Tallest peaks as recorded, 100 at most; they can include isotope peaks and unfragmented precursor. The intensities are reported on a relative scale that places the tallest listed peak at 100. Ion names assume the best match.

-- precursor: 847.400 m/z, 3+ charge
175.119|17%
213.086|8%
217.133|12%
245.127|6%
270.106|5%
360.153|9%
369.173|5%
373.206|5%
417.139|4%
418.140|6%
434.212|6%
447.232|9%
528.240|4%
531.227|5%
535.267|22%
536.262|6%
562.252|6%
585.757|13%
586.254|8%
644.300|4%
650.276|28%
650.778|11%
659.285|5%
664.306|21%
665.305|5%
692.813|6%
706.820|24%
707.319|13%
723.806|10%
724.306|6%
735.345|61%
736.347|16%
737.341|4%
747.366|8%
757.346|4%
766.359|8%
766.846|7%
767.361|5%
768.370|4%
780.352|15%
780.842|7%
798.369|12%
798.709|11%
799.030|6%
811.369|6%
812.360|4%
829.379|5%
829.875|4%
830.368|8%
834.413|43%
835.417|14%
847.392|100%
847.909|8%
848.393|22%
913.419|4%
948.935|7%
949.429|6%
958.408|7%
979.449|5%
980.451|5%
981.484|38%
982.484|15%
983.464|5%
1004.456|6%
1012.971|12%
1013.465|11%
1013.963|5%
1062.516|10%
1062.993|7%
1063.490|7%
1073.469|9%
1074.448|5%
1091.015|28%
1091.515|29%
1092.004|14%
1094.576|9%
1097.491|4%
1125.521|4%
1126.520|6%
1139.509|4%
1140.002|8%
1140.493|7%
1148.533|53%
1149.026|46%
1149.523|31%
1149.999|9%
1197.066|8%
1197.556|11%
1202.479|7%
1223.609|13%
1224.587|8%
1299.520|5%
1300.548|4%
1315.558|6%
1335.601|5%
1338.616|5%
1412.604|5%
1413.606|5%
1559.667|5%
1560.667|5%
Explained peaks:
m/z 175.119: y1 +R
m/z 434.212: y4 +GMA
m/z 535.267: y5 +T
m/z 664.306: y6 +E
m/z 735.345: y7 +A
m/z 834.413: y8 +V
m/z 981.484: y9 +F
m/z 1094.576: y10 +L
m/z 1223.609: y11 +E
m/z 1338.616: y12 +D
m/z 913.419: y16^2
m/z 948.935: y17^2 +A
m/z 1012.971: y18^2 +Q
m/z 1062.516: y19^2 +V
m/z 1091.015: y20^2 +G
m/z 1148.533: y21^2 +N(deam)
m/z 1197.066: y22^2 +P
m/z 798.369: y22^3
m/z 245.127: b2 +FP
m/z 360.153: b3 +N(deam)
m/z 644.300: b6 +GVQ
m/z 659.285: b12^2
m/z 723.806: b13^2 +E
m/z 1559.667: b14 +L
m/z 780.352: b14^2
m/z 1004.456: y18-17^2
m/z 1140.002: y21-17^2
m/z 528.240: b10-18^2
m/z 1300.548: b12-17
m/z 650.276: b12-18^2
m/z 1073.469: b20-18^2
m/z 1139.509: b21-17^2
m/z 217.133: a2
m/z 847.392: precursor^3
m/z 213.086: int PN(deam)
m/z 270.106: int PN(deam)G
m/z 650.778: b12-18^2 13C
m/z 665.305: y6 13C
m/z 724.306: b13^2 13C
m/z 736.347: y7 13C
m/z 798.709: y22^3 13C
m/z 835.417: y8 13C
m/z 949.429: y17^2 13C
m/z 982.484: y9 13C
m/z 1013.465: y18^2 13C
m/z 1013.963: y18^2 13C2
m/z 1091.515: y20^2 13C
m/z 1149.026: y21^2 13C
m/z 1149.523: y21^2 13C2
m/z 1560.667: b14 13C
Assignment: FPN(deam)GVQASRDEDELFVAETGMAR - very high
Calculated mass: 2539.1649 Da
Share of listed intensity explained: 70%
Protein: Strictosidine synthase conserved region domain-containing protein (M513_07435, A0A085NCC8)
Residues: 266-288
Protein's organism: Trichuris suis
Observed mass: 2539.178 Da

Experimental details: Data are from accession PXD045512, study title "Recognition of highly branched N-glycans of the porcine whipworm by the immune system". The sample is from Trichuris suis. Cleavage enzyme: trypsin. Data were collected on Q Exactive.